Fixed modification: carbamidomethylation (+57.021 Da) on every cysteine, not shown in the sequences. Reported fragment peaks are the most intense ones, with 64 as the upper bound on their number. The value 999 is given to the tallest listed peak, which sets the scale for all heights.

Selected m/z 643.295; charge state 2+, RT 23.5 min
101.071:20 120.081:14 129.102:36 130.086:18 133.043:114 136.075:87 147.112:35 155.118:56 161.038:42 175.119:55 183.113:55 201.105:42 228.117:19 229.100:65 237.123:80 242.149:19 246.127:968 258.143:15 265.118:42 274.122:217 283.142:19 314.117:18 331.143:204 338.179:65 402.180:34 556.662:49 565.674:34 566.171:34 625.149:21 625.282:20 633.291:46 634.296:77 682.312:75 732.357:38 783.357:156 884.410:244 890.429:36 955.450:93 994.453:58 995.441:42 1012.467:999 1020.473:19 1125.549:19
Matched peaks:
- y1, 175.119
- y2, 338.179
- y5, 682.312
- y6, 783.357
- y7, 884.410
- y8, 955.450
- y9, 1012.467
- y10, 1125.549
- b2, 274.122
- b3, 331.143
- b4, 402.180
- y9-H2O, 994.453
- y9-NH3, 995.441
- a1, 133.043
- a2, 246.127
- int(IGA), 242.149
- immonium Y, 136.075
Rank 1: CIGATTTNEYR [high, 99%]
Calculated monoisotopic mass: 1284.5769 Da
Share of listed intensity explained: 78%
Bonds covered: 8 of 10
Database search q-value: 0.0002
Neutral mass: 1284.575 Da
Residues whose order the peaks leave open: T7-E9

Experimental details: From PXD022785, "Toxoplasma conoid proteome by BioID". The specimen is from Toxoplasma gondii RH. Experimental condition: strain: RH Δku80 TATi; material: tachyzoites; treatment: biotin; dose: 150 µM; time: 24 h; medium: ED1 medium in human foreskin fibroblasts; extract: streptavidin pulldown. Protein digestion was performed with trypsin. Which instrument? Q Exactive.